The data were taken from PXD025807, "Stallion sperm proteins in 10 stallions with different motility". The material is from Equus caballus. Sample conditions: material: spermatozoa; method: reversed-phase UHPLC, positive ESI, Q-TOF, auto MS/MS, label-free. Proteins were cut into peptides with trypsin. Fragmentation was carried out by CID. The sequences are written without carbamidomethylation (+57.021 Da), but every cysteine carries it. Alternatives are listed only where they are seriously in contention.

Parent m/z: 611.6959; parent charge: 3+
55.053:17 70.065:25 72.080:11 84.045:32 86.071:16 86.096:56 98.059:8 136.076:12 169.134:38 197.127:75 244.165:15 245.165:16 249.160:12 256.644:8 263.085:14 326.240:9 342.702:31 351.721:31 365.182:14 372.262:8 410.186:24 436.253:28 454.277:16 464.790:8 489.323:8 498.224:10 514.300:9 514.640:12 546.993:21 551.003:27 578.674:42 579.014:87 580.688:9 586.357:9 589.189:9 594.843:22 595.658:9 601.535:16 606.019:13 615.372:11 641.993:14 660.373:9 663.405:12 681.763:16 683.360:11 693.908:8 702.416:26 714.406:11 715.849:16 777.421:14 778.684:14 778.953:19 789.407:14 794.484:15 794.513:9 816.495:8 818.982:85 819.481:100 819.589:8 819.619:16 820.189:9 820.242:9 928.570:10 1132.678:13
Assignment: VPPLQQLEILSSVGKPK
Assignment confidence: 0.90
Other contenders: none close
Modified residues: none | Formula: C84H145N21O24 | Calculated mass: 1832.0771 Da | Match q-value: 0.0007 | Organism: Equus caballus
Marked peaks: y2 244.165, y3 372.262, y6 615.372, y7 702.416, y9 928.570, y9++ 464.790, y15++ 818.982, y16+++ 578.674, b2 197.127, y7-H2O++ 342.702, a2 169.134, parent-NH3+++ 606.019, int. PPLQ 436.253, immonium P 70.065, immonium V 72.080, immonium E-H2O 84.045, immonium L/I 86.096, y15++ M+1 819.481